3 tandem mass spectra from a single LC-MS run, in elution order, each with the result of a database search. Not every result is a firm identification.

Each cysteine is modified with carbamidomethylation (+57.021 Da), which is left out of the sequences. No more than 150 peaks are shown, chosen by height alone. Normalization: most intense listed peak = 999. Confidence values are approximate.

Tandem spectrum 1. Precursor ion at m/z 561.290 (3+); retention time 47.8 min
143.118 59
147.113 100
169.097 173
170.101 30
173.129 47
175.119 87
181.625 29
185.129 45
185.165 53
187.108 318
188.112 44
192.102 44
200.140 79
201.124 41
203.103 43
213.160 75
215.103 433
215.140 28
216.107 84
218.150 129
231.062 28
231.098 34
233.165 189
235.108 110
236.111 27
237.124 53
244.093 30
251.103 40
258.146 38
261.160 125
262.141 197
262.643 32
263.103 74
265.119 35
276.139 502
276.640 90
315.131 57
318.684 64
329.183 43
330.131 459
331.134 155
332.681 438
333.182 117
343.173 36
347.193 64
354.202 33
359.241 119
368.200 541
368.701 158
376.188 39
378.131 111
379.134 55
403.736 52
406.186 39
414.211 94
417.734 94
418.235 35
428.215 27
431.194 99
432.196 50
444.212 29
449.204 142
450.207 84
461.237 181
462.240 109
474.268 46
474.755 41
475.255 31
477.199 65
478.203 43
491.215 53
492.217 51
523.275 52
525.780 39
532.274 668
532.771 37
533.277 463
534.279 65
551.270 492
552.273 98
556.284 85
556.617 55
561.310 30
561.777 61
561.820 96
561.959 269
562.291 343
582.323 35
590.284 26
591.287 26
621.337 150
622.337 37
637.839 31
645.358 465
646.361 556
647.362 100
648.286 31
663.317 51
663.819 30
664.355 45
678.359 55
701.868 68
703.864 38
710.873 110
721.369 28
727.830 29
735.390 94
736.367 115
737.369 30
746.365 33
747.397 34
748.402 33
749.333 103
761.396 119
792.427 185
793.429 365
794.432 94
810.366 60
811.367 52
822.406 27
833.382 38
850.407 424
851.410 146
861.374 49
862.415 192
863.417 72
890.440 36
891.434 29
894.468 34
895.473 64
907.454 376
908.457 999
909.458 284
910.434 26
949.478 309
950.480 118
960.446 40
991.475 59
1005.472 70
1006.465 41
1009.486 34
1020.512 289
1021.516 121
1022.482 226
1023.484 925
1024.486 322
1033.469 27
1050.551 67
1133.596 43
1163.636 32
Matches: none found
Some peaks fit a peptide that may have been co-isolated: RGEAHLAVNDFDLAR/3 at m/z 561.96, with y1 175.119, b3 343.173, y3 359.241, b4 414.211, y4 474.268, b5 551.270, y5 621.337, b6 664.355, b7 735.390, y6 736.367, y7 850.407, y8 949.478, y9 1020.512, y10 1133.596

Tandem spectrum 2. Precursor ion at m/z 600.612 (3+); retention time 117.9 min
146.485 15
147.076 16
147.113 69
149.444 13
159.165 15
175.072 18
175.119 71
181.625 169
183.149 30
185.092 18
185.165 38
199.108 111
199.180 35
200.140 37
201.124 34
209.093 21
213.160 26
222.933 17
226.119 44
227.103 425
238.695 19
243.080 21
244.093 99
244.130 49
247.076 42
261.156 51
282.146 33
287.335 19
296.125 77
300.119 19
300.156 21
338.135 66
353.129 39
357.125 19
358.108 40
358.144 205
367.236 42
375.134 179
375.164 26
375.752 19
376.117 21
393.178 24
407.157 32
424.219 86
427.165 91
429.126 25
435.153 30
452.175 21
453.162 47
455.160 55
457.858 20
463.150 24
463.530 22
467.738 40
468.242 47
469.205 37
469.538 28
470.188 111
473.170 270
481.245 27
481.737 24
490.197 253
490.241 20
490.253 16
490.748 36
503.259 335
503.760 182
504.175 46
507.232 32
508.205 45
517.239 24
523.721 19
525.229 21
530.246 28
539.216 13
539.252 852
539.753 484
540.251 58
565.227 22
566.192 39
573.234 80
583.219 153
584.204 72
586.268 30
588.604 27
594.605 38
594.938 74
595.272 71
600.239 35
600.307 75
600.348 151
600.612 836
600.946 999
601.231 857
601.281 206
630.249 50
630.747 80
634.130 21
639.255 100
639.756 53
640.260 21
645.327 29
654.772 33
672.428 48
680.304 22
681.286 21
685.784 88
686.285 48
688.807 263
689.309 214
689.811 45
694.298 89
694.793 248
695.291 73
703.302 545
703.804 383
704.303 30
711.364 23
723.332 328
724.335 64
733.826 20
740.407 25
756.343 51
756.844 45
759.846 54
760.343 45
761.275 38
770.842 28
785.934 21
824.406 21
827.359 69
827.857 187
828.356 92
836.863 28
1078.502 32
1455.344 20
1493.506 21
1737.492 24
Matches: unknown

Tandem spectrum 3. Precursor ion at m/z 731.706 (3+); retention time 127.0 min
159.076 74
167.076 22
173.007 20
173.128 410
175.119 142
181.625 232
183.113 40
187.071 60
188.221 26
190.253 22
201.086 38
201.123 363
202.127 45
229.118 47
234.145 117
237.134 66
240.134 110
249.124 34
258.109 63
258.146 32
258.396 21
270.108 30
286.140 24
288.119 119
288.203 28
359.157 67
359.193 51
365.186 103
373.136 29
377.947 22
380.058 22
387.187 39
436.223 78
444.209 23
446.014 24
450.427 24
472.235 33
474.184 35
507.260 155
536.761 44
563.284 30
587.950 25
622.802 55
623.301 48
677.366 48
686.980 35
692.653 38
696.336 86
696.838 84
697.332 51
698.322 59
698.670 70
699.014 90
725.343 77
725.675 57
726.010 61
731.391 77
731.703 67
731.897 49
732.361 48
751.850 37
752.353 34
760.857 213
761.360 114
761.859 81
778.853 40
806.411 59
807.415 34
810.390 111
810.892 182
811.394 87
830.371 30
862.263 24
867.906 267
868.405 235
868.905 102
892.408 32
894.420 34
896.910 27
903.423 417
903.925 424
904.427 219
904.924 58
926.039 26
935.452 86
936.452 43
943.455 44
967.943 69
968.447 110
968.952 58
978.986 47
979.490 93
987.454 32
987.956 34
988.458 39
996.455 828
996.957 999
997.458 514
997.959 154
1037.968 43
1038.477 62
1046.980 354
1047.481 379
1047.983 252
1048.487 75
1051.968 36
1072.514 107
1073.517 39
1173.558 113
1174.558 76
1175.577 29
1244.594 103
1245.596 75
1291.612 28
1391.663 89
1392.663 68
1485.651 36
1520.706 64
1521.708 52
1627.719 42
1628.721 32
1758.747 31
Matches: no peptide assigned

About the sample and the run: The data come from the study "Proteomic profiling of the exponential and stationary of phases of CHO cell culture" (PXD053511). Biological source: Cricetulus griseus. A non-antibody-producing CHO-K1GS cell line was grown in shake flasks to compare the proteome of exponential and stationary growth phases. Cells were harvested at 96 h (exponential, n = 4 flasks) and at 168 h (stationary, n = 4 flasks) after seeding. Recorded for this sample: strain: CHO-K1GS (non-antibody producing); material: cell pellet; medium: CD FortiCHO with 4 mM L-glutamine; treatment: cycloheximide before harvest; dose: 100 µg/ml for 5 min; time: 96 h (exponential phase). For digestion, trypsin was used. Data were collected with HCD fragmentation on Orbitrap Eclipse.